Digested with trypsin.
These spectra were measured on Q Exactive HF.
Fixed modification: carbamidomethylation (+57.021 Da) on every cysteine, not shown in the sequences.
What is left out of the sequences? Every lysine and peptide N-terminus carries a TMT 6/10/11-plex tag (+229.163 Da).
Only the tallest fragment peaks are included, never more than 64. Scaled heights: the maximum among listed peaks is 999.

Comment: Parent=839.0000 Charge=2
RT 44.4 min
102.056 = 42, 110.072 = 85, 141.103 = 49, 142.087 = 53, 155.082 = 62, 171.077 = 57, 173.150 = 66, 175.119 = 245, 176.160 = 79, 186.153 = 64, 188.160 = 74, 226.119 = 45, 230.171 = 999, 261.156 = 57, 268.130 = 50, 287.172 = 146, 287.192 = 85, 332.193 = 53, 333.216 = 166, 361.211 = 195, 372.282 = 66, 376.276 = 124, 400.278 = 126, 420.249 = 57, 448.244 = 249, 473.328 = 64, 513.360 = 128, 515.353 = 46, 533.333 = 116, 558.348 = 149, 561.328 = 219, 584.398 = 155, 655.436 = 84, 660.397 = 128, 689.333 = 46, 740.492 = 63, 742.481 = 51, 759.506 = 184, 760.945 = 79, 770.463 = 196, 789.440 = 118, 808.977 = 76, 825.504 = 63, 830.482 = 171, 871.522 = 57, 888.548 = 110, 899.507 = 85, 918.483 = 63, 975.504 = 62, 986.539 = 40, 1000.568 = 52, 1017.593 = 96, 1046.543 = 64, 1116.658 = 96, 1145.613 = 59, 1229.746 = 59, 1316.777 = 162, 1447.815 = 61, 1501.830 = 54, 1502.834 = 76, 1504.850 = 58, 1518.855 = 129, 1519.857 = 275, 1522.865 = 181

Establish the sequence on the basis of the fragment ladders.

Given a precursor m/z of 839.0000 and a charge of 2+, the neutral mass equals 1675.985 Da.

y series, read from the C-terminus, starting from water plus a proton (19.018):
y1 175.119: +156.101 = R
y? 759.506: +584.387 = unidentified residues
y? 888.548: +129.042 = E
y? 1017.593: +129.045 = E
y? 1116.658: +99.065 = V
y? 1229.746: +113.088 = L/I
y? 1316.777: +87.031 = S
Interval from the last y ion to the full peptide (MH+): 360.22 = M with the terminal +229.16

Beginning at a proton (1.007), read the b ions from the N-terminus:
b1 361.211: +360.204 = M with the terminal +229.16
b2 448.244: +87.033 = S
b3 561.328: +113.084 = L/I
b4 660.397: +99.069 = V
b5 789.440: +129.043 = E
b6 918.483: +129.043 = E
b7 975.504: +57.021 = G
b8 1046.543: +71.039 = A
b9 1145.613: +99.070 = V
Between the last b ion and the whole peptide (MH+ - H2O): 513.37 = maybe K(+229.16) + R; order not shown

Joining the ladders at b 1145.613 and y 175.119: 357.27 = K(+229.16)

The matched peptide reads MSLVEEGAVKR and has a calculated mass of 1675.970 Da. Telling L from I takes more than these masses.

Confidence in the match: 90%
Explained peaks: 102.056 imm E, 175.119 y1, 230.171 whole tag, 333.216 a1, 361.211 b1, 420.249 a2, 448.244 b2, 515.353 y2-NH3, 533.333 a3, 561.328 b3, 660.397 b4, 742.481 y5-NH3, 759.506 y5, 789.440 b5, 830.482 parent-NH3++, 871.522 y6-NH3, 888.548 y6, 918.483 b6, 975.504 b7, 1000.568 y7-NH3, 1017.593 y7, 1046.543 b8, 1116.658 y8, 1145.613 b9, 1229.746 y9, 1316.777 y10